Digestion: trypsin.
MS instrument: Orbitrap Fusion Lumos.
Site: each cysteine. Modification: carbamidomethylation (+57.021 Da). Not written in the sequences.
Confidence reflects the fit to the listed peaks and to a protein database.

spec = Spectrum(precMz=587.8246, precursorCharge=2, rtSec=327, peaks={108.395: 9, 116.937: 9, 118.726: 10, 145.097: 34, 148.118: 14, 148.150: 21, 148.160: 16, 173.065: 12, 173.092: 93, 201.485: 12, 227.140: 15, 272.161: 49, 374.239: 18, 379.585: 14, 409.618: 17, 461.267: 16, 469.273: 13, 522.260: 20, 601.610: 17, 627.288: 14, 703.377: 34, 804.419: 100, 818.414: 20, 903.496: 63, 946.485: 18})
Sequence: TAVVTGANSGIGK
Match probability: 99%
Not ruled out: none
Monoisotopic mass: 1173.6354 Da
Share of listed intensity explained: 62%
Cleavages seen: 6 of 12
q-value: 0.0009
Measured neutral mass: 1173.635 Da
Residues the ladder does not order: T1-A2, G6-N8, G10-K13
Annotated peaks: 804.419 y9 | 173.092 b2 | 903.496 y10 | 272.161 b3 | 145.097 a2 | 703.377 y8 | 374.239 y4 | 461.267 y5